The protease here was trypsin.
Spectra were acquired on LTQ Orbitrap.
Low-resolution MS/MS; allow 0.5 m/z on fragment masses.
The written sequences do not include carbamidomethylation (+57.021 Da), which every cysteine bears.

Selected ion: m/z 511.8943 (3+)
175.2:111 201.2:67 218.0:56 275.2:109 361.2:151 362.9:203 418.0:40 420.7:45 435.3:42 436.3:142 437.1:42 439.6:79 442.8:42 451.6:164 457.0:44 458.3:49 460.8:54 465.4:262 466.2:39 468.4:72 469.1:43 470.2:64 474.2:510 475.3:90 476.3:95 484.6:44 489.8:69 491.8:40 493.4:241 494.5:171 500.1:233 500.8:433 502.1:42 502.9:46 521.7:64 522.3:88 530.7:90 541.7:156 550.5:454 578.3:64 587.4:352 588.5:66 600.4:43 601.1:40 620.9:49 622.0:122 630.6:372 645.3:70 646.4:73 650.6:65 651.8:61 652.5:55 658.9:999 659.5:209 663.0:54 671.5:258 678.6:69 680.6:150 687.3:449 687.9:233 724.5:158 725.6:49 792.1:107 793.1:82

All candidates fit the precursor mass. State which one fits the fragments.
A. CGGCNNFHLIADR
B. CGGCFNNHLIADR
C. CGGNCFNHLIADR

Candidate A, CGGCNNFHLIADR. Matched b and y ions: 18 for A, 16 for B and 14 for C.

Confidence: 99%
Peak labels:
175.2	y1
361.2	y3
587.4	y5
724.5	y6
362.9	y6 2+
436.3	y7 2+
493.4	y8 2+
550.5	y9 2+
630.6	y10 2+
658.9	y11 2+
687.3	y12 2+
530.7	b9 2+
680.6	b12 2+
645.3	b6-H2O
465.4	b8-H2O 2+
671.5	b12-H2O 2+
275.2	b3 or b5 2+
474.2	y4 or b8 2+
588.5	y5 isotope
725.6	y6 isotope